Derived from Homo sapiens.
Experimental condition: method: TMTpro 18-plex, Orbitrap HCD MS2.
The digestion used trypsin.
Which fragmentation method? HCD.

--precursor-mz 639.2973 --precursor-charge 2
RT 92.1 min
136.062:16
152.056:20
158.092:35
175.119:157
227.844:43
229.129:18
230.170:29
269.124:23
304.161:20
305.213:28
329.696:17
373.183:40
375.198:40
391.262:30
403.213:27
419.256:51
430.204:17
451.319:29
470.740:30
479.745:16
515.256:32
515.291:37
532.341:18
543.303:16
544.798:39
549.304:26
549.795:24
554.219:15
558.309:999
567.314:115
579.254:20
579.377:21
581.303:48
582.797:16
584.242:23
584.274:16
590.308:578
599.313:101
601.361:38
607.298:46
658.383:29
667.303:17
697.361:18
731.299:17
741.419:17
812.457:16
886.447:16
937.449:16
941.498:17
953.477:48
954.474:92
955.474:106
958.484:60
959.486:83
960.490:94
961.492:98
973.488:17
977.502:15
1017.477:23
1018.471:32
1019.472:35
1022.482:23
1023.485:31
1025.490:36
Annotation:
ion	m/z
y1	175.12
y2	304.16
y3	375.20
y5	579.25
b1	419.26
b2	532.34
y1-NH3	158.09
y5-CH4SO	515.26
b3-H3PO4	601.36
b4-H3PO4	658.38
a1	391.26
precursor-H3PO4(2+)	590.31
precursor-CH4SO(2+)	607.30
tag ion	305.21
Suggested sequence: [TMTpro]-NLS[Phospho]GM[Oxidation]AER - almost certain
Mods: a TMTpro tag on the N-terminus, phosphorylation on S3 and oxidation on M5
Formula: C42[13C]7H86N13[15N]2O20PS
Theoretical neutral mass: 1276.5807 Da
Bond coverage: 6 of 7